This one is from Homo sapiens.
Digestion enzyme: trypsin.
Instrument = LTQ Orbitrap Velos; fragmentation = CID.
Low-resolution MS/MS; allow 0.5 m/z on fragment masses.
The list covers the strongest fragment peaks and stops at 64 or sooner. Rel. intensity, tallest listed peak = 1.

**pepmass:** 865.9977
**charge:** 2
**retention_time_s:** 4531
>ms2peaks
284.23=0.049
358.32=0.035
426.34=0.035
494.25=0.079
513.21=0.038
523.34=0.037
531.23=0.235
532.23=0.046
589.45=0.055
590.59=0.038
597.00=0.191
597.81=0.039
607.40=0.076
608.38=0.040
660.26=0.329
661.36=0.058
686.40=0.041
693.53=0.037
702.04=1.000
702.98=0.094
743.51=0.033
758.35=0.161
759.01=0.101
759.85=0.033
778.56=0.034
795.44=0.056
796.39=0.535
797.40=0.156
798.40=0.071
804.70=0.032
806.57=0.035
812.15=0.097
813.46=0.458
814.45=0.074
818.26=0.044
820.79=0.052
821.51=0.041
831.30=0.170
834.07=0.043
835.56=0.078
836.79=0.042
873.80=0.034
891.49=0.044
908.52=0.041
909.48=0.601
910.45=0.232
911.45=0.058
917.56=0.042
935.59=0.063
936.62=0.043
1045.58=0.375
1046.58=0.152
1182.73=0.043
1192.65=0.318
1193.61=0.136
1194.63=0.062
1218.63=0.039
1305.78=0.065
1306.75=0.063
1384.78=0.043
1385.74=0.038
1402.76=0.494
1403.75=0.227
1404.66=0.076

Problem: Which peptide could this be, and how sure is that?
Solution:
#1 TNLPIFK(+8.01)LK(+8.01)ESC(+57.02)VR(+10.01) [99%]

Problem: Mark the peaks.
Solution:
284.23 → y2 +VR(+10.01)
531.23 → y4 +SC(+57.02)
660.26 → y5 +E
796.39 → y6 +K(+8.01)
909.48 → y7 +L
1045.58 → y8 +K(+8.01)
523.34 → y8²⁺
1192.65 → y9 +F
597.00 → y9²⁺
1305.78 → y10 +I
1402.76 → y11 +P
702.04 → y11²⁺
758.35 → y12²⁺ +L
686.40 → b6
935.59 → b8 +K(+8.01)L
513.21 → y4-H2O
891.49 → y7-H2O
1384.78 → y11-H2O
917.56 → b8-H2O
1182.73 → b10-H2O
532.23 → y4 iso1
661.36 → y5 iso1
797.40 → y6 iso1
910.45 → y7 iso1
936.62 → b8 iso1
1046.58 → y8 iso1
1193.61 → y9 iso1
1306.75 → y10 iso1
1403.75 → y11 iso1